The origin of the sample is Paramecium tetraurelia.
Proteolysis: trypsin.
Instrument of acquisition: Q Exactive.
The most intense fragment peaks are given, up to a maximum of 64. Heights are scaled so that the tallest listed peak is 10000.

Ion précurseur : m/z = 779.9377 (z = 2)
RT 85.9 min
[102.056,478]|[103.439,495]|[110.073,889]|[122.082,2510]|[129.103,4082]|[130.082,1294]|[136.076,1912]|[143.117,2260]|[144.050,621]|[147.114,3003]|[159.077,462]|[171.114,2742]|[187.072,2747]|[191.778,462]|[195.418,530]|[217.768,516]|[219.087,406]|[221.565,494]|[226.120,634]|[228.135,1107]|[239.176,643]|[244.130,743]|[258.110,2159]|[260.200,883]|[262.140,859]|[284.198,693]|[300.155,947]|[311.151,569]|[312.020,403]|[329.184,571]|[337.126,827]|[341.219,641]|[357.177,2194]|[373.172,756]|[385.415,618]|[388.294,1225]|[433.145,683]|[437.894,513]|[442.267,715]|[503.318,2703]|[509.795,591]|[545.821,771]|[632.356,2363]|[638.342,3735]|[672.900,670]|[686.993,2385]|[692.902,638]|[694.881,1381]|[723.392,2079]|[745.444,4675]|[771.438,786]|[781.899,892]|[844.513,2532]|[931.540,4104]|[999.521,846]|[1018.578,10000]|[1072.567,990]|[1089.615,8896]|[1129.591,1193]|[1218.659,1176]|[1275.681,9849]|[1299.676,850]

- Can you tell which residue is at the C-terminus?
  The residue is lysine (K).

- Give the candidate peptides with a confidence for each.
  LGIGEASSVLEDKIK (confidence 99%)

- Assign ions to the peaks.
    102.06 immonium E
  129.10 y1-18
  143.12 a2
  147.11 y1
  159.08 int(AS)
  171.11 b2
  187.07 int(GE)
  228.14 int(GIG)
  244.13 int(DK)
  258.11 int(GEA)
  260.20 y2
  284.20 b3
  300.16 int(IGE)
  341.22 b4
  357.18 int(GIGE)
  373.17 int(EDK)
  388.29 y3
  503.32 y4
  509.80 y9(2+)
  632.36 y5
  638.34 y12(2+)
  694.88 y13(2+)
  723.39 y14(2+)
  745.44 y6
  771.44 precursor-17(2+)
  844.51 y7
  931.54 y8
  1018.58 y9
  1089.62 y10
  1218.66 y11
  1275.68 y12
  1299.68 b13

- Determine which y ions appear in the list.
  y1, y2, y3, y4, y5, y6, y7, y8, y9, y10, y11, y12, y13 and y14.

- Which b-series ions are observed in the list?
  b2, b3, b4 and b13.